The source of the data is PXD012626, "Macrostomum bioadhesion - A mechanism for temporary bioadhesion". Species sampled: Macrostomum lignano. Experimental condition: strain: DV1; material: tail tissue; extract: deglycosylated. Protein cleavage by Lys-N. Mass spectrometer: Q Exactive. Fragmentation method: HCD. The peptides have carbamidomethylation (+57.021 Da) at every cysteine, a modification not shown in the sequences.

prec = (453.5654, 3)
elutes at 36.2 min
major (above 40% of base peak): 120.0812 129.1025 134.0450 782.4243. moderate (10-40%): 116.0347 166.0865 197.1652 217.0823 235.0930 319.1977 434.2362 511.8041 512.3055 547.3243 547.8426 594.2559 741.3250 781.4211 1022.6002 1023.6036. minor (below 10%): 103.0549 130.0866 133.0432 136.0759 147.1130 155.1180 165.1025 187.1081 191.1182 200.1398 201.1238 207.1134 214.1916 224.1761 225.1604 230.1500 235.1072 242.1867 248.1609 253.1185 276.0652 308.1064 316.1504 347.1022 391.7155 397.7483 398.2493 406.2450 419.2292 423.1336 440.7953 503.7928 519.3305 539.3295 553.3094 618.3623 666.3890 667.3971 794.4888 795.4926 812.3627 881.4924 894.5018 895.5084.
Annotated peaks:
- 147.1130: y1
- 248.1609: y2
- 319.1977: y3
- 594.2559: y5
- 741.3250: y6
- 812.3627: y7
- 200.1398: b2
- 434.2362: b4
- 547.3243: b5
- 618.3623: b6
- 129.1025: y1-H2O
- 130.0866: y1-NH3
- 230.1500: y2-H2O
- 406.2450: a4
- 519.3305: a5
- 347.1022: int CDA
- 419.2292: int ASFL
- 423.1336: int FCD
- 120.0812: imm. F
- 133.0432: imm. C(cam)
Peptide matches:
1. KASFLAFCDATK, very high, 99%
Modified residues: only the fixed ones
Precursor mass error: +3.2 ppm
Bonds covered: 8 of 11
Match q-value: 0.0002